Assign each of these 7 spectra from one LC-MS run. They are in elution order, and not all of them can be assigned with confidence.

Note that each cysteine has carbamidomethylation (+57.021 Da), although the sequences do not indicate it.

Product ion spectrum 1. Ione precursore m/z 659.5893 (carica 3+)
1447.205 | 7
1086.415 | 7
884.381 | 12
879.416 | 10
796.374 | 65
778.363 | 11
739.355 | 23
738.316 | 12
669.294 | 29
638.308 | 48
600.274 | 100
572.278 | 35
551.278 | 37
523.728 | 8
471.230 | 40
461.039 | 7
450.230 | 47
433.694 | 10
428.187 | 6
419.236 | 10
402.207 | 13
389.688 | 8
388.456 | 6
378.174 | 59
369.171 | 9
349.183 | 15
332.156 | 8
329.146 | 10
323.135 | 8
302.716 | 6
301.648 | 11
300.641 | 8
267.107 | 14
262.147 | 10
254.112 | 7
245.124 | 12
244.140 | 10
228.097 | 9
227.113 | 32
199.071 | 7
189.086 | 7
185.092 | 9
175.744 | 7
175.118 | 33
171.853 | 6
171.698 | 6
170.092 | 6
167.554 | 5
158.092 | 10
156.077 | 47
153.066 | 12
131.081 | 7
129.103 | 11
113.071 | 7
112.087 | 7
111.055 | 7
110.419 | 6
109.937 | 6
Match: SRTGS[+79.9663]ESS[+79.9663]QTGTSTTSSR (weak, 40%); or SRTGS[+79.9663]ES[+79.9663]SQTGTSTTSSR (very weak, 30%); or SRTGS[+79.9663]ESSQT[+79.9663]GTSTTSSR (very weak, 25%)
Peak labels (best match): 112.09 -> imm. R-NH3 | 158.09 -> y1-NH3 | 175.12 -> y1 | 189.09 -> internal-TS | 227.11 -> b2-NH3 | 244.14 -> b2 | 245.12 -> y2-NH3 | 262.15 -> y2 | 300.64 -> b6-H3PO4++ | 332.16 -> y3-NH3 | 349.18 -> y3 | 389.69 -> y8-H2O++ | 402.21 -> b4 | 450.23 -> y4 | 471.23 -> b5-H3PO4 | 551.28 -> y5 | 600.27 -> b6-H3PO4 | 638.31 -> y6 | 739.36 -> y7 | 778.36 -> y8-H2O | 796.37 -> y8 | 879.42 -> y9-H2O

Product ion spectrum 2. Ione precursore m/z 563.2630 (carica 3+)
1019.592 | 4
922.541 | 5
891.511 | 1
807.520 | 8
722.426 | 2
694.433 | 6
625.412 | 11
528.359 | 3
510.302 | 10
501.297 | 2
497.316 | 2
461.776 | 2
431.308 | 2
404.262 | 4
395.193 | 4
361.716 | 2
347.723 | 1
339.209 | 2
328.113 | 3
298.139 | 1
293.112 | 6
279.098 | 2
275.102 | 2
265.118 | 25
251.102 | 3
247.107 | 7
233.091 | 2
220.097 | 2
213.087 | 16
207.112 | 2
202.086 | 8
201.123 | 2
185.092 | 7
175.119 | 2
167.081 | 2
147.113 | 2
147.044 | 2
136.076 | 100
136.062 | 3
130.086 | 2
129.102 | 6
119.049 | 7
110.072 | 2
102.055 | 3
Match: YEYDPDIS[+79.9663]PPRKK (very strong, 99%)
Modifications: phosphorylation on S8
Calculated monoisotopic mass: 1686.7655 Da
Precursor mass error: +1.0 ppm
Matched intensity: 80%
Cleavages seen: 5 of 12
Peak labels: 102.06 -> imm. E | 129.10 -> y1-H2O | 130.09 -> y1-NH3 | 136.08 -> imm. Y | 147.11 -> y1 | 185.09 -> internal-DP-CO | 213.09 -> internal-DP | 251.10 -> internal-YD-CO | 265.12 -> a2 | 275.10 -> b2-H2O | 279.10 -> internal-YD | 293.11 -> b2 | 328.11 -> internal-DPD | 347.72 -> y6-H3PO4++ | 404.26 -> y7-H3PO4++ | 431.31 -> y3 | 461.78 -> y8-H3PO4++ | 510.30 -> y9-H3PO4++ | 528.36 -> y4 | 625.41 -> y5 | 694.43 -> y6-H3PO4 | 807.52 -> y7-H3PO4 | 922.54 -> y8-H3PO4 | 1019.59 -> y9-H3PO4

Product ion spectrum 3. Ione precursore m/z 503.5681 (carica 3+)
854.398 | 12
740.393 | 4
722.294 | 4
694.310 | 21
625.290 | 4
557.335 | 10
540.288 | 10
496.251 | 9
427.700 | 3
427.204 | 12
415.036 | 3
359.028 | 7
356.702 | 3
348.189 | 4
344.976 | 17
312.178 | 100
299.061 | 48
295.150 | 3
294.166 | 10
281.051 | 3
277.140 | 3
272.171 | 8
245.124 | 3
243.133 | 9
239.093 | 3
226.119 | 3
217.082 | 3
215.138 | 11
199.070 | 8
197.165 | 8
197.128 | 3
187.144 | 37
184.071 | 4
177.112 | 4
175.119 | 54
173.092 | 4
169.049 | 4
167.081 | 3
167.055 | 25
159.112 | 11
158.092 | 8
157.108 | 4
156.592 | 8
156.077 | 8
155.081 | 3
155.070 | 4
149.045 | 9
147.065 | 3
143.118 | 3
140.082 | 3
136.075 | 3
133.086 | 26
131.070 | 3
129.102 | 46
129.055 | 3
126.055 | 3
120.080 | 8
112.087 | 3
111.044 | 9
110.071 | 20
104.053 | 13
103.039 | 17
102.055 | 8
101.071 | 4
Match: KLESVGS[+79.9663]GMLDHR (very strong, 99%)
Modifications: phosphorylation on S7
Calculated monoisotopic mass: 1507.6854 Da
Precursor mass error: -2.0 ppm
Matched intensity: 39%
Cleavages seen: 4 of 12
Peak labels: 102.06 -> imm. E | 104.05 -> imm. M | 110.07 -> imm. H | 112.09 -> imm. R-NH3 | 156.59 -> y2++ | 157.11 -> y1-H2O | 158.09 -> y1-NH3 | 175.12 -> y1 | 177.11 -> b3-H2O++ | 294.17 -> y2-H2O | 295.15 -> y2-NH3 | 312.18 -> y2 | 427.20 -> y3 | 427.70 -> y8-H3PO4++ | 540.29 -> y4 | 740.39 -> b8-H3PO4 | 854.40 -> y8-H3PO4

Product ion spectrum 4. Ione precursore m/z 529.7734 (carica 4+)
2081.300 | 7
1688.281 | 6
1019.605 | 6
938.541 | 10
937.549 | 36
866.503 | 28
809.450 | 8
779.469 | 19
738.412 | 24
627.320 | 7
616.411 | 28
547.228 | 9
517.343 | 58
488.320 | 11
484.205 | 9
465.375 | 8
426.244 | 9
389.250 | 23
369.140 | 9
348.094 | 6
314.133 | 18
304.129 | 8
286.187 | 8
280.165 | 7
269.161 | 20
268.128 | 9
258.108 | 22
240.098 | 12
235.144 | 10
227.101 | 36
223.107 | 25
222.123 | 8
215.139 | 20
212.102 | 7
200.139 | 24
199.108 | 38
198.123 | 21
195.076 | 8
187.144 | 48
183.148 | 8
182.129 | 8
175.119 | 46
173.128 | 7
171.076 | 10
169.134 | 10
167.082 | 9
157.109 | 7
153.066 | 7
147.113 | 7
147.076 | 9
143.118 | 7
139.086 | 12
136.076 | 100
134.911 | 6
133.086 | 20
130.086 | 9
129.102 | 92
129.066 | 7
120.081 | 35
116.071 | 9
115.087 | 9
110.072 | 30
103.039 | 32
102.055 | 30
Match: AKS[+79.9663]PTPESSTIASYVTLRK (moderate, 75%); or AKSPT[+79.9663]PESSTIASYVTLRK (very weak, 10%)
Peak labels (best match): 102.06 -> imm. E | 129.10 -> y1-H2O | 130.09 -> y1-NH3 | 136.08 -> imm. Y | 147.11 -> y1 | 182.13 -> b2-H2O | 200.14 -> b2 | 269.16 -> b3-H3PO4 | 286.19 -> y2-NH3 | 314.13 -> internal-PES | 517.34 -> y4 | 547.23 -> b5-H2O | 616.41 -> y5 | 779.47 -> y6 | 866.50 -> y7 | 937.55 -> y8

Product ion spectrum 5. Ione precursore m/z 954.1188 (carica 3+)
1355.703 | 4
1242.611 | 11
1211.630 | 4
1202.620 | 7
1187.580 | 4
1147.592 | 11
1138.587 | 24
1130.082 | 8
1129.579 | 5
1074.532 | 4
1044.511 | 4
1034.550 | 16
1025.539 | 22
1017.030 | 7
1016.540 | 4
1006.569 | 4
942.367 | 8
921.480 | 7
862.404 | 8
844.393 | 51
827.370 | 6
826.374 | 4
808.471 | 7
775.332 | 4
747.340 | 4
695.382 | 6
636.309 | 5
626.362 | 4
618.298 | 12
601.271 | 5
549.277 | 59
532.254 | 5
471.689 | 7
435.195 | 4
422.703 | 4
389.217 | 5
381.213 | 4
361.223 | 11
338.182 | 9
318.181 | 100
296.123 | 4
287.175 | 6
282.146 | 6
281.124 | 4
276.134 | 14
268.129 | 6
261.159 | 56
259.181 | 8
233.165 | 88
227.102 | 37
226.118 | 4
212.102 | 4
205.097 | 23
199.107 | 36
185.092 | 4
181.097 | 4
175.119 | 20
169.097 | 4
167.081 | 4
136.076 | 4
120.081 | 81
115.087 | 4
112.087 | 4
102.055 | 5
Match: LFGAPEPSTIARS[+79.9663]LPTTVPES[+79.9663]PNYR (moderate, 70%); or LFGAPEPS[+79.9663]TIARSLPTTVPES[+79.9663]PNYR (very weak, 20%); or LFGAPEPST[+79.9663]IARSLPTTVPES[+79.9663]PNYR (very weak, 5%)
Peak labels (best match): 102.06 -> imm. E | 112.09 -> imm. R-NH3 | 120.08 -> imm. F | 136.08 -> imm. Y | 167.08 -> internal-PS-H2O | 169.10 -> internal-AP | 175.12 -> y1 | 181.10 -> internal-PT-H2O | 185.09 -> internal-PS | 199.11 -> internal-PT | 205.10 -> internal-FG | 212.10 -> internal-PN | 226.12 -> internal-GAP | 227.10 -> internal-PE | 233.17 -> a2 | 261.16 -> b2 | 276.13 -> internal-FGA | 318.18 -> b3 | 338.18 -> y2 | 361.22 -> a4 | 389.22 -> b4 | 422.70 -> y7-H3PO4++ | 435.20 -> y3-NH3 | 471.69 -> y7++ | 532.25 -> y4-NH3 | 549.28 -> y4 | 618.30 -> y5-H3PO4 | 626.36 -> internal-PSTIAR | 747.34 -> y6-H3PO4 | 844.39 -> y7-H3PO4 | 942.37 -> y7 | 1044.51 -> y9-H3PO4 | 1074.53 -> y19-H3PO4++ | 1187.58 -> y21-H3PO4++ | 1242.61 -> y11-H3PO4 | 1355.70 -> y12-H3PO4

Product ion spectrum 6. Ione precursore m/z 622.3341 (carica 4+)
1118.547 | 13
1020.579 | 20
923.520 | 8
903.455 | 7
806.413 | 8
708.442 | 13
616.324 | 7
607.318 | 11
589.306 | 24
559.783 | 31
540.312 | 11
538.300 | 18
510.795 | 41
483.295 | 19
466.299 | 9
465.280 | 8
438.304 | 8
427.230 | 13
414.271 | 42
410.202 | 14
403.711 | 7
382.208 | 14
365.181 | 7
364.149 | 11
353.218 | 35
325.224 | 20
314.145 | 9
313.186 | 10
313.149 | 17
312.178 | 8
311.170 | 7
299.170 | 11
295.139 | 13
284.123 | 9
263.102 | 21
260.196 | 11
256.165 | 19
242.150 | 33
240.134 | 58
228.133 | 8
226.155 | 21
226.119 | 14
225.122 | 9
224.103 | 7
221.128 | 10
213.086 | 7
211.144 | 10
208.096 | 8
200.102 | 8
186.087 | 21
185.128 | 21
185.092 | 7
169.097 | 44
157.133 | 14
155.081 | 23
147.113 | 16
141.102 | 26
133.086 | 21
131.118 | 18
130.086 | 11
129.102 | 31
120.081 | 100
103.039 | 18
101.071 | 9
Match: LQANLTFDPAALLPGASPKS[+79.9663]PGLK (very strong, 99%)
Modifications: phosphorylation on S20
Calculated monoisotopic mass: 2485.2982 Da
Precursor mass error: +3.7 ppm
Matched intensity: 83%
Cleavages seen: 11 of 23
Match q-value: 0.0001
Peak labels: 101.07 -> imm. Q | 120.08 -> imm. F | 129.10 -> y1-H2O | 130.09 -> y1-NH3 | 141.10 -> internal-PA-CO | 147.11 -> y1 | 155.08 -> internal-PG | 157.13 -> internal-AL-CO | 169.10 -> internal-PA | 185.09 -> internal-SP | 185.13 -> internal-AL | 186.09 -> internal-AN | 200.10 -> internal-QA | 211.14 -> internal-LP | 213.09 -> internal-DP | 225.12 -> b2-NH3 | 226.12 -> internal-PGA | 226.16 -> internal-PK | 228.13 -> internal-NL | 240.13 -> internal-PAA | 242.15 -> b2 | 256.17 -> internal-AAL | 260.20 -> y2 | 263.10 -> internal-FD | 284.12 -> internal-DPA | 299.17 -> internal-ANL | 313.15 -> internal-PGAS | 313.19 -> b3 | 314.15 -> internal-QAN | 353.22 -> internal-PAAL | 364.15 -> internal-TFD | 403.71 -> y7++ | 410.20 -> b4-NH3 | 414.27 -> y4 | 427.23 -> b4 | 466.30 -> internal-PAALL | 483.30 -> y5-H3PO4 | 510.80 -> y11-H3PO4++ | 538.30 -> internal-PGASPK | 540.31 -> b5 | 559.78 -> y11++ | 607.32 -> y12-H2O++ | 616.32 -> y12++ | 708.44 -> y7-H3PO4 | 806.41 -> y7 | 903.46 -> b8 | 923.52 -> y10-H3PO4 | 1020.58 -> y11-H3PO4 | 1118.55 -> y11

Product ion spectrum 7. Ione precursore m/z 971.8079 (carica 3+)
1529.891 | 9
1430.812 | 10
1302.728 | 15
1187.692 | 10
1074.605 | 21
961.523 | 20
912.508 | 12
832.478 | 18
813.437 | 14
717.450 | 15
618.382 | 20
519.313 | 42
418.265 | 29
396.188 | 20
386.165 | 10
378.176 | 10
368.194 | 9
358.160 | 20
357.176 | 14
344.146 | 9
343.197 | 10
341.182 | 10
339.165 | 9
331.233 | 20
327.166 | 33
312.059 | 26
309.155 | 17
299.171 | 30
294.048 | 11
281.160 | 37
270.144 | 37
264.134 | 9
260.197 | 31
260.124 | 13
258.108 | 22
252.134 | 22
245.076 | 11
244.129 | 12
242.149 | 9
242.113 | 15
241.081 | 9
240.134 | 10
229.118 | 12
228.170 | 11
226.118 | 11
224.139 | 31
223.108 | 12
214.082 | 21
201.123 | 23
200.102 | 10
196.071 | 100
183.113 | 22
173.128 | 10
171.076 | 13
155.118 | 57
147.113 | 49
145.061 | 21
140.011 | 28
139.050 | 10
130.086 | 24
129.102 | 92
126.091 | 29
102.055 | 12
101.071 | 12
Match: GSS[+79.9663]LSGTDDGAQEVVKDILEDVVTSAIK (strong, 90%); or GS[+79.9663]SLSGTDDGAQEVVKDILEDVVTSAIK (very weak, 5%)
Modifications: phosphorylation on S3
Calculated monoisotopic mass: 2912.3904 Da
Precursor mass error: +3.9 ppm
Matched intensity: 50%
Cleavages seen: 15 of 27
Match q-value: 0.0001
Peak labels (best match): 101.07 -> imm. Q | 102.06 -> imm. E | 129.10 -> y1-H2O | 130.09 -> y1-NH3 | 145.06 -> b2 | 147.11 -> y1 | 201.12 -> y4-NH3++ | 214.08 -> b3-H3PO4 | 242.11 -> internal-TSA-H2O | 260.12 -> internal-TSA | 260.20 -> y2 | 294.05 -> b3-H2O | 312.06 -> b3 | 327.17 -> b4-H3PO4 | 331.23 -> y3 | 339.17 -> internal-QEV-H2O | 343.20 -> internal-VKD | 344.15 -> internal-EDV | 357.18 -> internal-QEV | 358.16 -> internal-LED | 386.17 -> internal-GAQE | 418.27 -> y4 | 519.31 -> y5 | 618.38 -> y6 | 717.45 -> y7 | 832.48 -> y8 | 961.52 -> y9 | 1074.61 -> y10 | 1187.69 -> y11 | 1430.81 -> y13 | 1529.89 -> y14

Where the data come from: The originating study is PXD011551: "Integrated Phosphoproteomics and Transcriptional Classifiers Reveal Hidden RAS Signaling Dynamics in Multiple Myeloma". The sample was prepared from Homo sapiens. Sample conditions: health: multiple myeloma; strain: MM.1S; extract: phosphopeptide enrichment (Fe3+-IMAC). Protease used: trypsin. MS instrument: Q Exactive Plus | fragmentation: HCD.